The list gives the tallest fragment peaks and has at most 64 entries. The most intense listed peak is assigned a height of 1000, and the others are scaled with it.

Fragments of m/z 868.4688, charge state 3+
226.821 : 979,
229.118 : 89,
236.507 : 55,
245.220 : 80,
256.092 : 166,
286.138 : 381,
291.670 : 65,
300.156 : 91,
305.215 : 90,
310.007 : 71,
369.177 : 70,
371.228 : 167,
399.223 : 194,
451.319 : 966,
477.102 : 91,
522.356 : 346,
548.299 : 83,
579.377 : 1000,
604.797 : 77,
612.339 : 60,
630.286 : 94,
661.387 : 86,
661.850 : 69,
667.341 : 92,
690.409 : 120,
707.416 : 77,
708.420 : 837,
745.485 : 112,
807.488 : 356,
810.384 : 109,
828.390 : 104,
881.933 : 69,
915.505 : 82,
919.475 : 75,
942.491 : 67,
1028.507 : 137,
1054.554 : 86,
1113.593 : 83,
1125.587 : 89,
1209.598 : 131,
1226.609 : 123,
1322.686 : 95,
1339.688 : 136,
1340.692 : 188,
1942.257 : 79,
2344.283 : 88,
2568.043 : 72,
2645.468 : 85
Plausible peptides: {"LGDLPGNLM[+15.9949]TPTILADSAVEGAK[+304.2071]": 0.90, "LGDLP[+15.9949]GNLMTPTILADSAVEGAK[+304.2071]": 0.05}
PTMs: oxidation on M9 and a TMTpro tag on K23 | Calculated monoisotopic mass: 2602.3849 Da | Precursor mass error: -0.1 ppm | Protein: Probable cytosol aminopeptidase (pepA, Q6MH10) | Organism: Bdellovibrio bacteriovorus
Explained peaks, assuming the first: 229.12 is internal DL, 286.14 is b3, 300.16 is internal TPT, 305.22 is whole tag, 371.23 is a4, 399.22 is b4, 451.32 is y1, 522.36 is y2, 579.38 is y3, 630.29 is internal PGNLM[+15.9949]T, 667.34 is b7, 690.41 is y4-H2O, 708.42 is y4, 807.49 is y5, 1028.51 is b10, 1054.55 is y18^2+, 1226.61 is b12, 1339.69 is b13, 1340.69 is b13 isotope

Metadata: The proteins underwent trypsin digestion. MS/MS acquired on Orbitrap Fusion Lumos.